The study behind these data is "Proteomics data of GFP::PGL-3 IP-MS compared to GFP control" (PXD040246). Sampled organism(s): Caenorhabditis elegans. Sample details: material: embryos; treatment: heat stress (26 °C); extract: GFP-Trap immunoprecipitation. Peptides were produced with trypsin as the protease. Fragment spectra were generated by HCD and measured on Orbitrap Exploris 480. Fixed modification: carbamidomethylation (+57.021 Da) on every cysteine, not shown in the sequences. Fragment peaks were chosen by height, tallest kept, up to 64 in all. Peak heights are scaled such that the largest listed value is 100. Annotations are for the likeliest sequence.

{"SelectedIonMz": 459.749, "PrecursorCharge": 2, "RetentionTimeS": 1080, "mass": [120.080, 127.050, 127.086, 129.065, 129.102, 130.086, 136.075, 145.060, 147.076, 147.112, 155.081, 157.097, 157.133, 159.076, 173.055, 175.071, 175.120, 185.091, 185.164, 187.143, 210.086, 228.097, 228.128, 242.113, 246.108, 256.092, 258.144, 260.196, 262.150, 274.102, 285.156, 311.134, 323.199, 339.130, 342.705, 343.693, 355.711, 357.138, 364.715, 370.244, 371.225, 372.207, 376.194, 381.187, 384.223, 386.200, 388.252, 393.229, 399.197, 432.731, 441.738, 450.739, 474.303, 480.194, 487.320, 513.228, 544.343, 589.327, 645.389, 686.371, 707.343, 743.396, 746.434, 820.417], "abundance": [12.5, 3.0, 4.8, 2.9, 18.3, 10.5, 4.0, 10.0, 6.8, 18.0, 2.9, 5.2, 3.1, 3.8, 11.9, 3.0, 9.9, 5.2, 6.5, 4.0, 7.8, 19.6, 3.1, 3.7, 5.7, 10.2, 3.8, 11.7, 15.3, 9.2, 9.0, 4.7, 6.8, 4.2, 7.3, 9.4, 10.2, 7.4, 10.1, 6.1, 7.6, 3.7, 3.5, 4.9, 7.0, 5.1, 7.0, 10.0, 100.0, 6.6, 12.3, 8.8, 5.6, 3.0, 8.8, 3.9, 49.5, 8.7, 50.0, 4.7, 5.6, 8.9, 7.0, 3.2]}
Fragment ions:
129.102 → y1-H2O
130.086 → y1-NH3
145.060 → a2
147.112 → y1
157.097 → internal GV
159.076 → internal GT
173.055 → b2
246.108 → a3
256.092 → b3-H2O
258.144 → internal TGV
260.196 → y2
274.102 → b3
285.156 → internal GVQ
323.199 → y6++
357.138 → b4-H2O
364.715 → y7-H2O++
370.244 → y3-H2O
371.225 → y3-NH3
386.200 → internal TGVQ
388.252 → y3
393.229 → y8-H2O++
450.739 → precursor-H2O++
487.320 → y4
513.228 → b6-H2O
544.343 → y5
645.389 → y6
746.434 → y7
Best hit: DGTTGVQLK
Confidence: very high, 99%
Modified residues: none | Elemental formula: C38H67N11O15 | Intensity explained: 49% | Bond coverage: 7 of 8 | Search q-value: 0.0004 | Source protein: Protein NDRG3 (ndrr-1, Q9U283) | Location: 242-250 | Measured neutral mass: 917.483 Da | Residues the ladder does not order: D1-G2